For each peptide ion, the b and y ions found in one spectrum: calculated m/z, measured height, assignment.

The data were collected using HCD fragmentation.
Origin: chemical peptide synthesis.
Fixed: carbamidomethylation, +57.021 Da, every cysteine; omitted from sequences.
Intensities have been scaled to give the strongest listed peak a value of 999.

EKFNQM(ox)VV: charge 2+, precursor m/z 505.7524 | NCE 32
118.086   999 "y1"
217.155   700 "y2"
258.145   124 "b2"
324.161   247 "b5++"
364.190   196 "y3"
397.679   433 "b6++"
405.213   237 "b3"
447.213   31 "b7++"
492.249   41 "y4"
519.256   185 "b4"
647.315   669 "b5"
794.350   752 "b6"
881.455   51 "y7"
893.419   237 "b7"

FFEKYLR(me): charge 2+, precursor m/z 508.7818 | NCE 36
189.135   240 "y1"
295.144   170 "b2"
297.192   80 "y4++"
302.219   110 "y2"
361.713   40 "y5++"
424.187   20 "b3"
435.248   280 "y6++"
465.282   450 "y3"
593.377   609 "y4"
722.420   999 "y5"
869.488   240 "y6"

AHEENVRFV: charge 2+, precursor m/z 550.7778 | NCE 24
209.103   669 "b2"
265.155   20 "y2"
338.146   200 "b3"
418.704   70 "b7++"
421.256   70 "y3"
467.188   50 "b4"
492.238   90 "b8++"
515.259   490 "y8++"
520.324   30 "y4"
581.231   30 "b5"
634.367   90 "y5"
680.300   40 "b6"
763.410   220 "y6"
836.401   20 "b7"
892.452   999 "y7"

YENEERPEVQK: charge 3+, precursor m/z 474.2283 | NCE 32
147.113   280 "y1"
275.171   90 "y2"
293.113   240 "b2"
300.671   10 "y5++"
374.240   80 "y3"
378.722   40 "y6++"
407.156   10 "b3"
411.175   10 "b6++"
443.243   170 "y7++"
507.764   110 "y8++"
524.223   20 "b8++"
564.786   999 "y9++"
573.757   10 "b9++"
600.335   100 "y5"
629.307   789 "y10++"
756.436   30 "y6"
1014.521   30 "y8"
1047.438   30 "b8"

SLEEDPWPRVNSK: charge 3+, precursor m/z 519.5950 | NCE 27
147.113   20 "y1"
201.123   210 "b2"
234.145   20 "y2"
330.166   30 "b3"
350.709   20 "y6++"
443.748   20 "y7++"
492.275   659 "y8++"
549.788   120 "y9++"
605.299   50 "b10++"
614.309   220 "y10++"
678.831   999 "y11++"
700.410   140 "y6"
735.373   20 "y12++"
886.489   20 "y7"
983.542   70 "y8"
1098.569   10 "y9"

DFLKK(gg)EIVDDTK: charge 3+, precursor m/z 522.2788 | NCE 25
147.113   30 "y1"
248.160   330 "y2"
263.103   270 "b2"
289.145   20 "y5++"
345.687   30 "y6++"
363.187   40 "y3"
373.713   20 "b5++"
376.187   40 "b3"
438.235   70 "b6++"
478.214   170 "y4"
494.777   100 "b7++"
531.277   40 "y8++"
544.311   40 "b8++"
577.283   460 "y5"
595.325   310 "y9++"
601.824   30 "b9++"
651.867   999 "y10++"
659.338   150 "b10++"
690.367   170 "y6"
725.401   20 "y11++"
746.420   10 "b5"
819.409   40 "y7"
875.462   60 "b6"
988.546   30 "b7"
1061.547   20 "y8"

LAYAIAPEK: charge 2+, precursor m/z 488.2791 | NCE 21
147.113   20 "y1"
185.128   599 "b2"
348.192   180 "b3"
373.208   140 "y3"
396.219   559 "y7++"
419.229   160 "b4"
431.737   20 "y8++"
444.245   240 "y4"
532.313   50 "b5"
557.329   350 "y5"
603.350   30 "b6"
628.366   410 "y6"
791.430   999 "y7"
862.467   210 "y8"

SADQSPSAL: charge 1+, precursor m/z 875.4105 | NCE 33
132.102   30 "y1"
159.076   190 "b2"
203.139   90 "y2"
274.103   140 "b3"
290.171   130 "y3"
387.224   999 "y4"
402.162   90 "b4"
474.256   160 "y5"
489.194   210 "b5"
586.247   20 "b6"
673.279   20 "b7"
744.316   30 "b8"

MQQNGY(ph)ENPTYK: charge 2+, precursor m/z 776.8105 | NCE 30
147.113   190 "y1"
260.106   919 "b2"
310.176   360 "y2"
388.165   310 "b3"
411.224   90 "y3"
502.208   70 "b4"
508.277   999 "y4"
526.210   40 "y8++"
583.232   40 "y9++"
622.320   350 "y5"
647.261   180 "y10++"
711.290   70 "y11++"
802.259   40 "b6"
994.392   180 "y7"
1045.344   80 "b8"
1051.413   799 "y8"
1165.456   739 "y9"
1293.515   80 "y10"